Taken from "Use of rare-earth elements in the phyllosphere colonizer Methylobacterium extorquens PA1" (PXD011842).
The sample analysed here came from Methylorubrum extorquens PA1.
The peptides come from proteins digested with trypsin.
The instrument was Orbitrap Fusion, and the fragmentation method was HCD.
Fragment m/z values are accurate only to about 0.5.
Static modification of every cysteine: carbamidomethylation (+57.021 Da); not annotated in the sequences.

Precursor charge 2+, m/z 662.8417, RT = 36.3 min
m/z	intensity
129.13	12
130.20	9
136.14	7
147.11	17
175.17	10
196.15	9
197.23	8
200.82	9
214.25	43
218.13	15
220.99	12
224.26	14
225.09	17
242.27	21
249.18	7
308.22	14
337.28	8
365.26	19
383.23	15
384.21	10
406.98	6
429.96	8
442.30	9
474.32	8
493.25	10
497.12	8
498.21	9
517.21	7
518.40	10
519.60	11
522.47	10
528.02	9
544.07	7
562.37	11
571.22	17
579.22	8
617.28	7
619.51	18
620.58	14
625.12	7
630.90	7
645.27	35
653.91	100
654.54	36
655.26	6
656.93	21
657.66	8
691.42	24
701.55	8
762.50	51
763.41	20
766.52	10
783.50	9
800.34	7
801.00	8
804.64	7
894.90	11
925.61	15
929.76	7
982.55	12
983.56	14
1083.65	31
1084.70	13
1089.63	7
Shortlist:
1. QLTGYAESSGIAK, 99%
Modified residues: none | Elemental formula: C57H93N15O21 | Calculated monoisotopic mass: 1323.6670 Da | Precursor error: +1.4 ppm | Backbone bonds with an ion: 8 of 12 | Protein match: DNA gyrase subunit B (gyrB, A0A2N9ARK0) | Protein positions: 304-316 | Observed mass: 1323.669 Da
Ion assignments: 129.13 y1-H2O; 136.14 Imm-Y; 147.11 y1; 214.25 a2; 218.13 y2; 224.26 b2-H2O; 225.09 b2-NH3; 242.27 b2; 383.23 b4-NH3; 562.37 y6; 617.28 b6-NH3; 653.91 precursor-H2O^2; 691.42 y7; 762.50 y8; 925.61 y9; 982.55 y10; 1083.65 y11; 1084.70 y11 iso1; 1089.63 b11-H2O